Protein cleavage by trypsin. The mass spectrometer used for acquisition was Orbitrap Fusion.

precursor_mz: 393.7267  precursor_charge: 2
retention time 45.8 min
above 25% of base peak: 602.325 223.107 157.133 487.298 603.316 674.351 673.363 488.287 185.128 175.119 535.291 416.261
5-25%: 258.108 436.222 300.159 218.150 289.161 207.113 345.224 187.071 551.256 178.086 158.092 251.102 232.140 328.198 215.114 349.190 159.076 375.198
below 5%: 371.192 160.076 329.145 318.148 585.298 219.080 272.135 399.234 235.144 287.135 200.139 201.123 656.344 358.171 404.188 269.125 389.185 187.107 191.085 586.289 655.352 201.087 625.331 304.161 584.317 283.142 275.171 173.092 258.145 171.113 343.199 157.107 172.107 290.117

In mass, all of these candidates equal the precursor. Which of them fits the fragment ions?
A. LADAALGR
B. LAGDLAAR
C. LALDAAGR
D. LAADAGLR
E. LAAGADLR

LADAALGR, choice A. Match counts for b and y ions: 10 for A, 4 for B, 5 for C, 7 for D and 4 for E.

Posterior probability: 99%
Identified fragments:
ion	m/z
y1	175.119
y2	232.140
y3	345.224
y4	416.261
y5	487.298
y6	602.325
y7	673.363
b2	185.128
b3	300.159
b4	371.192
y1-H2O	157.107
y1-NH3	158.092
y2-NH3	215.114
y3-NH3	328.198
y4-NH3	399.234
y6-H2O	584.317
y6-NH3	585.298
y7-H2O	655.352
a2	157.133
a4	343.199
internal AD-CO	159.076
internal LG	171.113
internal AD	187.071
internal ADA	258.108
internal ADAA	329.145